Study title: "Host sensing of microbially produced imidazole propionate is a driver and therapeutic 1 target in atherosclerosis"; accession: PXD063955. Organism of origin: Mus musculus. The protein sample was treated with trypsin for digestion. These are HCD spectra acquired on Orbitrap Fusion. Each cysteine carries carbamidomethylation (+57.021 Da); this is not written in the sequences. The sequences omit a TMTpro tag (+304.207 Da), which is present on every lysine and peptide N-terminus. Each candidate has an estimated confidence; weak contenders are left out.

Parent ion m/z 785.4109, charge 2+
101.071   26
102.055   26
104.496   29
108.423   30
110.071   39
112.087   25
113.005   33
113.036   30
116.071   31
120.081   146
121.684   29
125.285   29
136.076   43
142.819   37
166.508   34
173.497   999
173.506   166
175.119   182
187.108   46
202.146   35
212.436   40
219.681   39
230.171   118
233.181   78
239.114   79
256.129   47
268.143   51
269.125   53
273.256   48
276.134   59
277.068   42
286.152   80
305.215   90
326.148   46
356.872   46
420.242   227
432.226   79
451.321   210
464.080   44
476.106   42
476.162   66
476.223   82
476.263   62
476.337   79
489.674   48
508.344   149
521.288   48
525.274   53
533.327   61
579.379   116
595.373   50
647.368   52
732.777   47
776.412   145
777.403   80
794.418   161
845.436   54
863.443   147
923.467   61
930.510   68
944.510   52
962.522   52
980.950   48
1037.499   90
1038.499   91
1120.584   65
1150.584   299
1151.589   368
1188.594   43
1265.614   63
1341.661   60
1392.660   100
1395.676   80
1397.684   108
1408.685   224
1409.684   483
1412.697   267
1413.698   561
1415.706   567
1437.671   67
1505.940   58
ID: DLNESVSAFQR
ID confidence: 0.99
Elemental formula: C61[13C]7H109N17[15N]2O23
Error: -3.0 ppm
Bond coverage: 9 of 10
Protein: V-type proton ATPase subunit a (Tcirg1, Q91W06)
Species: Mus musculus
Order not fixed by the main ion series: F9-Q10
Peaks accounted for: 1151.589: y10 13C, 1150.584: y10, 420.242: b1, 175.119: y1, 794.418: y7, 863.443: b5, 120.081: imm F, 776.412: b4, 1038.499: y9 13C, 305.215: cleaved tag, 1037.499: y9, 286.152: y2-NH3, 1120.584: b8, 923.467: y8, 533.327: b2, 845.436: b5-H2O, 962.522: b6, 944.510: b6-H2O, 647.368: b3, 521.288: y4, 102.055: imm E, 101.071: imm Q, 112.087: imm R-NH3